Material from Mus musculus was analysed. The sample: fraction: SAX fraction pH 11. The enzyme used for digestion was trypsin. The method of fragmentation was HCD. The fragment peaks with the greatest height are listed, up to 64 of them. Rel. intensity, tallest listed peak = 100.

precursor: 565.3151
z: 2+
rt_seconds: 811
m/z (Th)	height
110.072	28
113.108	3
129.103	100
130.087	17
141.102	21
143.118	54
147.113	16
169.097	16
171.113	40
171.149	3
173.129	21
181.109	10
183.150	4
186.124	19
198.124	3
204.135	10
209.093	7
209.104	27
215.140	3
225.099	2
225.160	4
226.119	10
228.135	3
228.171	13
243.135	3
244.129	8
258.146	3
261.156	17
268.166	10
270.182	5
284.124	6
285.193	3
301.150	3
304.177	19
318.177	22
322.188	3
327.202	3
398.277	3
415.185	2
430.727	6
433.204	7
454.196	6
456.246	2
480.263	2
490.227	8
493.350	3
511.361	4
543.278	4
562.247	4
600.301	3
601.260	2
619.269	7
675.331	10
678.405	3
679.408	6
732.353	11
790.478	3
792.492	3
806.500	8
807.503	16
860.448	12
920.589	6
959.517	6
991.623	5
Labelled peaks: 147.113 (y1 +K), 261.156 (y2 +N), 433.204 (y3 +D[Carbamidomethyl]), 490.227 (y4 +G), 619.269 (y5 +E), 732.353 (y6 +L), 860.448 (y7 +K), 430.727 (y7^2), 959.517 (y8 +V), 480.263 (y8^2), 171.113 (b2 +AV), 270.182 (b3 +V), 398.277 (b4 +K), 511.361 (b5 +L), 129.103 (y1-18), 130.087 (y1-17), 244.129 (y2-17), 601.260 (y5-18), 493.350 (b5-18), 679.408 (b7-18), 143.118 (a2)
Leading candidate: AVVKLEGD[Carbamidomethyl]NK - about even; alternatively AVVKLE[Carbamidomethyl]GDNK - less likely
Same sequence; the site is what is uncertain.
Precursor neutral mass: 1128.616 Da